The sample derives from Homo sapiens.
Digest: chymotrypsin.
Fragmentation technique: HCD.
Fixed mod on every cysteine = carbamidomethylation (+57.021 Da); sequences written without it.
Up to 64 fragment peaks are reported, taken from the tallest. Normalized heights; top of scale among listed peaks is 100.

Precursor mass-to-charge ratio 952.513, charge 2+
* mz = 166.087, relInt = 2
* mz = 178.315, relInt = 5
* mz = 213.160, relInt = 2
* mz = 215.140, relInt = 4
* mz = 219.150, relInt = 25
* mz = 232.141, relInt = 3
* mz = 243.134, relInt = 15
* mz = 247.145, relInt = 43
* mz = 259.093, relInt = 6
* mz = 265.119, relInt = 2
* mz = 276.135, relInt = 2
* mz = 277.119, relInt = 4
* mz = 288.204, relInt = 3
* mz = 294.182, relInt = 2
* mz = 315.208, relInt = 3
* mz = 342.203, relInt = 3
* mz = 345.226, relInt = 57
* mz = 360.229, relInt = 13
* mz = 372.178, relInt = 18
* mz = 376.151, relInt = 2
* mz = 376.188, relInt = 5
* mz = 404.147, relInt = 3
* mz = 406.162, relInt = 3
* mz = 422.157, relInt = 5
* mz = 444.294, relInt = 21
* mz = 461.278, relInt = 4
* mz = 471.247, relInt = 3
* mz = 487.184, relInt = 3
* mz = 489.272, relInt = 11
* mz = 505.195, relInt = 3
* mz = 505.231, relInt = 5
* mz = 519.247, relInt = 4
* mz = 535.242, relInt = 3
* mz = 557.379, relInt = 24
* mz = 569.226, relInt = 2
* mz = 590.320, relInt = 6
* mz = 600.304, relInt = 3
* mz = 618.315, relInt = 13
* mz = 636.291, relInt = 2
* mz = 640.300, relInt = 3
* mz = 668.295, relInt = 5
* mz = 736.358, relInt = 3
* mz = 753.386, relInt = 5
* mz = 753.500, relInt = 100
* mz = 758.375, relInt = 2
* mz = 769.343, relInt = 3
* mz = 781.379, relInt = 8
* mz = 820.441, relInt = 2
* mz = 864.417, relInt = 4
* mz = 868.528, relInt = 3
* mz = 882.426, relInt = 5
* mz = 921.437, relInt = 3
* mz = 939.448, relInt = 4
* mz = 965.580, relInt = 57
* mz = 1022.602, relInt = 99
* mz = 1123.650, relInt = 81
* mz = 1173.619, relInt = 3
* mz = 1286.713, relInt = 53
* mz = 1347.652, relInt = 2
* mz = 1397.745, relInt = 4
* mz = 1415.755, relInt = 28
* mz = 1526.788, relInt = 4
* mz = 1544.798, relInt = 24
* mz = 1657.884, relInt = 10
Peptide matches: {"FVIEEYTGPDPVLVGRL": "99%"}
PTMs: none
Formula: C89H138N20O26
Share of listed intensity explained: 92%
Bonds covered: 13 of 16
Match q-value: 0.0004
Organism: Homo sapiens
Peak assignments:
* mz = 166.087, relInt = 2, annotation = ?
* mz = 178.315, relInt = 5, annotation = ?
* mz = 213.160, relInt = 2, annotation = int VI
* mz = 215.140, relInt = 4, annotation = int IE-CO
* mz = 219.150, relInt = 25, annotation = a2
* mz = 232.141, relInt = 3, annotation = ?
* mz = 243.134, relInt = 15, annotation = int IE
* mz = 247.145, relInt = 43, annotation = b2
* mz = 259.093, relInt = 6, annotation = int EE
* mz = 265.119, relInt = 2, annotation = int YT
* mz = 276.135, relInt = 2, annotation = ?
* mz = 277.119, relInt = 4, annotation = ?
* mz = 288.204, relInt = 3, annotation = y2
* mz = 294.182, relInt = 2, annotation = ?
* mz = 315.208, relInt = 3, annotation = ?
* mz = 342.203, relInt = 3, annotation = int VIE
* mz = 345.226, relInt = 57, annotation = y3
* mz = 360.229, relInt = 13, annotation = b3
* mz = 372.178, relInt = 18, annotation = int IEE
* mz = 376.151, relInt = 2, annotation = ?
* mz = 376.188, relInt = 5, annotation = ?
* mz = 404.147, relInt = 3, annotation = int EEY-H2O
* mz = 406.162, relInt = 3, annotation = ?
* mz = 422.157, relInt = 5, annotation = int EEY
* mz = 444.294, relInt = 21, annotation = y4
* mz = 461.278, relInt = 4, annotation = a4
* mz = 471.247, relInt = 3, annotation = int VIEE
* mz = 487.184, relInt = 3, annotation = ?
* mz = 489.272, relInt = 11, annotation = b4
* mz = 505.195, relInt = 3, annotation = ?
* mz = 505.231, relInt = 5, annotation = ?
* mz = 519.247, relInt = 4, annotation = ?
* mz = 535.242, relInt = 3, annotation = int IEEY
* mz = 557.379, relInt = 24, annotation = y5
* mz = 569.226, relInt = 2, annotation = ?
* mz = 590.320, relInt = 6, annotation = a5
* mz = 600.304, relInt = 3, annotation = b5-H2O
* mz = 618.315, relInt = 13, annotation = b5
* mz = 636.291, relInt = 2, annotation = ?
* mz = 640.300, relInt = 3, annotation = ?
* mz = 668.295, relInt = 5, annotation = ?
* mz = 736.358, relInt = 3, annotation = ?
* mz = 753.386, relInt = 5, annotation = a6
* mz = 753.500, relInt = 100, annotation = y7
* mz = 758.375, relInt = 2, annotation = ?
* mz = 769.343, relInt = 3, annotation = ?
* mz = 781.379, relInt = 8, annotation = b6
* mz = 820.441, relInt = 2, annotation = y15-H2O(2+)
* mz = 864.417, relInt = 4, annotation = b7-H2O
* mz = 868.528, relInt = 3, annotation = y8
* mz = 882.426, relInt = 5, annotation = b7
* mz = 921.437, relInt = 3, annotation = b8-H2O
* mz = 939.448, relInt = 4, annotation = b8
* mz = 965.580, relInt = 57, annotation = y9
* mz = 1022.602, relInt = 99, annotation = y10
* mz = 1123.650, relInt = 81, annotation = y11
* mz = 1173.619, relInt = 3, annotation = ?
* mz = 1286.713, relInt = 53, annotation = y12
* mz = 1347.652, relInt = 2, annotation = b12
* mz = 1397.745, relInt = 4, annotation = y13-H2O
* mz = 1415.755, relInt = 28, annotation = y13
* mz = 1526.788, relInt = 4, annotation = y14-H2O
* mz = 1544.798, relInt = 24, annotation = y14
* mz = 1657.884, relInt = 10, annotation = y15